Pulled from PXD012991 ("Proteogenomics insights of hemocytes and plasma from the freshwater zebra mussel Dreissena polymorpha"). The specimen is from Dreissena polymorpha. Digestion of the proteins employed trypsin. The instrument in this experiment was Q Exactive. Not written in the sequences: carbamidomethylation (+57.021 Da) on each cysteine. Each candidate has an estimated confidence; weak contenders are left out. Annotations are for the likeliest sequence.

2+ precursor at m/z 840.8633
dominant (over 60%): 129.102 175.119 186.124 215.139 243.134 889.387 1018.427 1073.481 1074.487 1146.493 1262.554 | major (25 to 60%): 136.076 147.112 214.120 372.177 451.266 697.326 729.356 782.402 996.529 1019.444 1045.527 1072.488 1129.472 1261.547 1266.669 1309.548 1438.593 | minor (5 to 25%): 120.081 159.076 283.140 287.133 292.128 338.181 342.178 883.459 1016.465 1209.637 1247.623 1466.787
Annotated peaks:
y1 +R	175.119
y2 +Y	338.181
y3 +L	451.266
y5 +YD	729.356
y6 +C	889.387
y7 +E	1018.427
y8 +Q	1146.493
y9 +Y	1309.548
y10 +E	1438.593
b2 +LE	243.134
b3 +E	372.177
y8-NH3	1129.472
a2	215.139
internal YQ	292.128
Imm-Y	136.076
Hits:
  LEEYQECYDLYR - 99%
Chemical formula: C74H105N17O26S; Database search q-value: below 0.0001; Protein: Signal recognition particle subunit SRP72 (DPMN_163156, A0A9D4IUX8)